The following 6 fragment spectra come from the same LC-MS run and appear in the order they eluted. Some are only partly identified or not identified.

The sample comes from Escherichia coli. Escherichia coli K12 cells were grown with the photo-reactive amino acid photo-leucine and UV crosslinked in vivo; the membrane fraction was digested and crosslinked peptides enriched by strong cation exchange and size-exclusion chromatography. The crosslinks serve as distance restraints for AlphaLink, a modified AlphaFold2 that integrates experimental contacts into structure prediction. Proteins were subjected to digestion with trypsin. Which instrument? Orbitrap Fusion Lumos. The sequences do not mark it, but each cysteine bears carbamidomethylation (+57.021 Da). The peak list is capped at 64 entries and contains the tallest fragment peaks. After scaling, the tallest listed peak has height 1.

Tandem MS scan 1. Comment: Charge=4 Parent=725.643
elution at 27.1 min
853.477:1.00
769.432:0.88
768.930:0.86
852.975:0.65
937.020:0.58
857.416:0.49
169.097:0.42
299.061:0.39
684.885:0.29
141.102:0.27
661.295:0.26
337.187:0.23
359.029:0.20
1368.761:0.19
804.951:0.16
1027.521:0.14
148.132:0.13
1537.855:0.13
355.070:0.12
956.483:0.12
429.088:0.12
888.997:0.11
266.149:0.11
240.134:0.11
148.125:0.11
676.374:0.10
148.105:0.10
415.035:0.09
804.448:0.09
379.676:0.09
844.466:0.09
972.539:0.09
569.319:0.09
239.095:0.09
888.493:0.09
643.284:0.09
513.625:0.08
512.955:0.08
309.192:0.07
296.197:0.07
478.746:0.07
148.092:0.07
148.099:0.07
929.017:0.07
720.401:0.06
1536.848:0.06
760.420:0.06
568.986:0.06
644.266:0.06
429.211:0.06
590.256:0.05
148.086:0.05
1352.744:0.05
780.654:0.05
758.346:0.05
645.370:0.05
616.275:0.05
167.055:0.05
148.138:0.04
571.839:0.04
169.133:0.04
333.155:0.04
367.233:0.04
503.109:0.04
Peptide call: no confident match

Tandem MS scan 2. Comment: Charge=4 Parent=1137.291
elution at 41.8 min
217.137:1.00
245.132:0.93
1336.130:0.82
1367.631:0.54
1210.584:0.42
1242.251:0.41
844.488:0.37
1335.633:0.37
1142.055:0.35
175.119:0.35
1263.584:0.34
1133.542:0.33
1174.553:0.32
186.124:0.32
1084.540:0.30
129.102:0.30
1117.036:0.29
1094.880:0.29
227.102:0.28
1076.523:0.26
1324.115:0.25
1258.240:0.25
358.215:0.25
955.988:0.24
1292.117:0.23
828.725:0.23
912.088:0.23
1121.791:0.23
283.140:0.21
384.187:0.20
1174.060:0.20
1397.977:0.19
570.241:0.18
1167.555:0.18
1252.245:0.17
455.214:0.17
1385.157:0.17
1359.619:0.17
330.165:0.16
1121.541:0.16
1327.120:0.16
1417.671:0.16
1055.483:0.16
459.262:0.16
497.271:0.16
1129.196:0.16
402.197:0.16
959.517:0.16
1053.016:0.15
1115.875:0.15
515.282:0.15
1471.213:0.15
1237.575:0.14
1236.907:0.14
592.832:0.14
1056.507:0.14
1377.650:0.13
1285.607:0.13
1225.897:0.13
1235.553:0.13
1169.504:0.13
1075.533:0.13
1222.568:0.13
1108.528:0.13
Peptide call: MILTDGKPEIDDDTGLVSYHDQQGNAM[+15.9949]QINRDDVSQIIER - tentative, 60%
Peak identities: {"175.119": "y1+", "217.137": "a2+", "245.132": "b2+", "330.165": "int LTD", "358.215": "b3+", "402.197": "int TDGK", "455.214": "int PEID", "459.262": "b4+", "570.241": "int PEIDD", "844.488": "y7+", "959.517": "y8+", "1222.568": "b22++"}

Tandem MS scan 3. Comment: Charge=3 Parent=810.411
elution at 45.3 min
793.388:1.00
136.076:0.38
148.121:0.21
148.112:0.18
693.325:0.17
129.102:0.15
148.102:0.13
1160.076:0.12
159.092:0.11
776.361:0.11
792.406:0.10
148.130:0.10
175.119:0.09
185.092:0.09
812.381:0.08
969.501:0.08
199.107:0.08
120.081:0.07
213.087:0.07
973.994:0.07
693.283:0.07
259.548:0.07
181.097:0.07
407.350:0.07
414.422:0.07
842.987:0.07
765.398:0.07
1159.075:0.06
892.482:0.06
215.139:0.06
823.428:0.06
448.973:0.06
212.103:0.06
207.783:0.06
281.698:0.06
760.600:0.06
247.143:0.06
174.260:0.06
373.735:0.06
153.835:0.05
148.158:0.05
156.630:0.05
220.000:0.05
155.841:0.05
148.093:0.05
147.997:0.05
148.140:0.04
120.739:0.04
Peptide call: unknown

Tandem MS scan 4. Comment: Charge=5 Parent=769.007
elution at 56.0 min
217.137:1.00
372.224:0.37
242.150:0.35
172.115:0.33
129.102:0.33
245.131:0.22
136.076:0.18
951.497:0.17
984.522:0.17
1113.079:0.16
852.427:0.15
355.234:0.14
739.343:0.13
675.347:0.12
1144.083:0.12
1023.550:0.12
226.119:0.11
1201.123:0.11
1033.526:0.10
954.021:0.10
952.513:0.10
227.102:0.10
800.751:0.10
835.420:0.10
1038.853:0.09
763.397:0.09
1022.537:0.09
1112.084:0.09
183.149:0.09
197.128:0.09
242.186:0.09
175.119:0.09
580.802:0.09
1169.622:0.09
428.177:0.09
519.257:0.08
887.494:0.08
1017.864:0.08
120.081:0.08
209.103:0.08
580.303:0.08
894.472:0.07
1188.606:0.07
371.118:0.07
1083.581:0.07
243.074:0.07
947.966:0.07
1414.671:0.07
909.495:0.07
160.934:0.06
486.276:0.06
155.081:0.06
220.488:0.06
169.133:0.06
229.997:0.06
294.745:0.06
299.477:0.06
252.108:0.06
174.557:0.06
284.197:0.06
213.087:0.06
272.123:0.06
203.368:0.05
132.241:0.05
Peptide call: MLAGLLKPDSGSATVIGFDPIKNDGALHAVLGYM[+15.9949]PQK - good, 90%
Peak identities: {"120.081": "Imm-F", "129.102": "y1-H2O+", "136.076": "Imm-Y", "209.103": "int HA", "213.087": "int PD", "217.137": "a2+", "226.119": "int PQ", "242.150": "int LAG", "242.186": "int LK", "245.131": "b2+", "284.197": "int GLL", "355.234": "int LAGL", "372.224": "y3+", "486.276": "b5+", "519.257": "y4+", "580.303": "y10++", "580.802": "y10++ iso1", "675.347": "y6-CH4SO+", "739.343": "y6+", "800.751": "y22+++", "852.427": "y7+", "887.494": "y8-CH4SO+", "951.497": "y8+", "984.522": "y18++", "1022.537": "y9+", "1033.526": "y19-NH3++", "1038.853": "y30+++", "1083.581": "b11+", "1112.084": "y21-CH4SO++", "1144.083": "y21++"}

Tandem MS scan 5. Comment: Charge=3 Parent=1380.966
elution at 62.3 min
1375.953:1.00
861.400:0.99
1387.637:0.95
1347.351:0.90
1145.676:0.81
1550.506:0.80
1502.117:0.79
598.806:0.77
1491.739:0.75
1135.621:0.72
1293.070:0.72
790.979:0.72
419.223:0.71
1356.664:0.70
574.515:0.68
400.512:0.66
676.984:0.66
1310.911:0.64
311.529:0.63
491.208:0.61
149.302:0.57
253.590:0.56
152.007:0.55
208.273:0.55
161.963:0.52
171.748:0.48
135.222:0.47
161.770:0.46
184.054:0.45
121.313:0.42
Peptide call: none found

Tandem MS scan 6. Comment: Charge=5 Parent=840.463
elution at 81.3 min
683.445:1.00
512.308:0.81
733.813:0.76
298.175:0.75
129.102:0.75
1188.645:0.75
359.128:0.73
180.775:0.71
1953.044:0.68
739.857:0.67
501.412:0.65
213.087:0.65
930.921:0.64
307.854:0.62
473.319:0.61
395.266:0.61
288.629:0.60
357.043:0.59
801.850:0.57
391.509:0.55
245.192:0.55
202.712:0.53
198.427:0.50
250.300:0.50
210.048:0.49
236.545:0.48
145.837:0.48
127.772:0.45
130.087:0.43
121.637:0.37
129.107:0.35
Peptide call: SPLLTPEKAIELLGTMQGGYNIHPLIDALDDAKLAPIAAK - tentative, 60%
Peak identities: {"129.102": "y1-H2O+", "130.087": "y1-NH3+", "298.175": "b3+", "512.308": "b5+", "683.445": "y7+", "1188.645": "y23++"}